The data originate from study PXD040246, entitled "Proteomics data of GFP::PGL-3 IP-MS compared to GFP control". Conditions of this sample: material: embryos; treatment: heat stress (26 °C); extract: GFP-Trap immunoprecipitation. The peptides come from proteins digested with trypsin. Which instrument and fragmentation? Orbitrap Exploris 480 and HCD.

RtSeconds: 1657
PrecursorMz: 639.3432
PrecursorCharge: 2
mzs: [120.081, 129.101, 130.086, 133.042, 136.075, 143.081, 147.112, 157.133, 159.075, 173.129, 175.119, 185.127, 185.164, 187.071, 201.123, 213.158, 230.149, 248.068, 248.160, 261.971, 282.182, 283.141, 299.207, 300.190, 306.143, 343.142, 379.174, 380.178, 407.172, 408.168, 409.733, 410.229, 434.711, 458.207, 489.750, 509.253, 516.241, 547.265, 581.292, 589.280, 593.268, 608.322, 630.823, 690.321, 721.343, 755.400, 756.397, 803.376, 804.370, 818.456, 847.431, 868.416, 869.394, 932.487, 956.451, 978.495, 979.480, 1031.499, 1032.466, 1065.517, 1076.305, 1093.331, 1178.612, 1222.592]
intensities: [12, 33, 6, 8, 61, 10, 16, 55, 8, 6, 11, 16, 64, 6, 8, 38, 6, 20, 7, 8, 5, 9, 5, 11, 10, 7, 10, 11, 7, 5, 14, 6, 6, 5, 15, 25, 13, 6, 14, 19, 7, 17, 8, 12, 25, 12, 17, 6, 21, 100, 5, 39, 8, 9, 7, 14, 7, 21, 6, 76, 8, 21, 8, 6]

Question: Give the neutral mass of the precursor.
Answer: It comes to 1276.672 Da, via (m/z − 1.00728) × 2.

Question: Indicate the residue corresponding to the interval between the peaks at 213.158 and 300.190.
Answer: The match is serine (S): gap 87.032, residue mass 87.032.

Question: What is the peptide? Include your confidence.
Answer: VLSC(cam)PIVSSSTK
ID confidence: 99%

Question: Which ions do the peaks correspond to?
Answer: 129.101 (y1-H2O); 130.086 (y1-NH3); 133.042 (imm(C(cam))); 147.112 (y1); 173.129 (LS-CO internal); 185.164 (a2); 201.123 (LS internal); 213.158 (b2); 230.149 (y2-H2O); 248.068 (SC(cam) internal); 248.160 (y2); 282.182 (b3-H2O); 300.190 (b3); 409.733 (y8 2+); 458.207 (LSC(cam)P internal); 489.750 (y9 2+); 509.253 (y5); 581.292 (y11-NH3 2+); 608.322 (y6); 630.823 (prec-NH3 2+); 818.456 (y8); 978.495 (y9); 1065.517 (y10); 1178.612 (y11)